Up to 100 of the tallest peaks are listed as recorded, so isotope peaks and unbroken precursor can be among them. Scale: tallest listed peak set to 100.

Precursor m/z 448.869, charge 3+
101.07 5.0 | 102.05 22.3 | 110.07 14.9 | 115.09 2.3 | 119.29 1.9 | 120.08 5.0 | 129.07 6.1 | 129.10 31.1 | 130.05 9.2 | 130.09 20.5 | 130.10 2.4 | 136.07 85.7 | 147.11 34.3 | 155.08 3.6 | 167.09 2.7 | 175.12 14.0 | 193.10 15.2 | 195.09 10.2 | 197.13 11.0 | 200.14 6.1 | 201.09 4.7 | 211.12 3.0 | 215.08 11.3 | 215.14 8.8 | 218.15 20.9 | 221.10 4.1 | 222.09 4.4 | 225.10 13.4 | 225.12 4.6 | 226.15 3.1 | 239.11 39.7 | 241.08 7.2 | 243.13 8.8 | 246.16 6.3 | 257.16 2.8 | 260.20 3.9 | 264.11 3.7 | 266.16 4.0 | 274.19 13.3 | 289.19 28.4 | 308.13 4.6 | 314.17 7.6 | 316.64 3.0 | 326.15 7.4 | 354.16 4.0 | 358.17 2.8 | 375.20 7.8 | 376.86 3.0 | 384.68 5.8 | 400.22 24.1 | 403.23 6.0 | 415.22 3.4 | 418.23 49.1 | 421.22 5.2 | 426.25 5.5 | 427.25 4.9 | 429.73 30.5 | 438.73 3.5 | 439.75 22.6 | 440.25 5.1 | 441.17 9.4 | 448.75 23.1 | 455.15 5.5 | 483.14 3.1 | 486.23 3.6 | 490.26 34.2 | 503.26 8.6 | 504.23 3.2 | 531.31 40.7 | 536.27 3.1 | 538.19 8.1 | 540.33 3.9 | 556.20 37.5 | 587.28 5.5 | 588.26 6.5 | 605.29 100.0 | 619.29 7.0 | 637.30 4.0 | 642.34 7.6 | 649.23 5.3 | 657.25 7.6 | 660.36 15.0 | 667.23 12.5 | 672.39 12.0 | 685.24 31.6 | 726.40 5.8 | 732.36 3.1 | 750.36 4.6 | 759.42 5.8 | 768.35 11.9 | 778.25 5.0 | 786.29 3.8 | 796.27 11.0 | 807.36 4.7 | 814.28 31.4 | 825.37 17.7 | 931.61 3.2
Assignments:
m/z 147.11: y1
m/z 218.15: y2
m/z 289.19: y3
m/z 418.23: y4
m/z 531.31: y5
m/z 266.16: y5 2+
m/z 660.36: y6
m/z 239.11: b2
m/z 326.15: b3
m/z 441.17: b4
m/z 556.20: b5
m/z 685.24: b6
m/z 814.28: b7
m/z 129.10: y1-H2O
m/z 130.09: y1-NH3
m/z 200.14: y2-H2O
m/z 400.22: y4-H2O
m/z 642.34: y6-H2O
m/z 221.10: b2-H2O
m/z 308.13: b3-H2O
m/z 538.19: b5-H2O
m/z 667.23: b6-H2O
m/z 796.27: b7-H2O
m/z 211.12: a2
m/z 657.25: a6
m/z 786.29: a7
m/z 314.17: int(IEA)
m/z 455.15: int(HSDD)
m/z 102.05: imm(E)
m/z 110.07: imm(H)
m/z 130.10: y1-H2O 13C
Possible identities:
- THSDDEEIEAAK	secure, 99%
Chemical formula: C54H85N15O25; Theoretical neutral mass: 1343.5841 Da; Protein's organism: Pisum sativum; Neutral mass: 1343.585 Da; Order not fixed by the main ion series: T1-H2

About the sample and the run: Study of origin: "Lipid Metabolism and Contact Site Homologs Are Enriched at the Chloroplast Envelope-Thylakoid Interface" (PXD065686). Sample origin: Lathyrus oleraceus. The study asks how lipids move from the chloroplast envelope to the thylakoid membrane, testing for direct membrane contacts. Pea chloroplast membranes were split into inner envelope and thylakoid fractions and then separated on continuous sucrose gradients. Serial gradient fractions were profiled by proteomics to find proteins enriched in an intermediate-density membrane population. Conditions of this sample: material: chloroplast membrane fraction; extract: sucrose gradient membrane fraction, in-gel tryptic digest. Protein cleavage by trypsin. Acquisition instrument: Orbitrap Eclipse.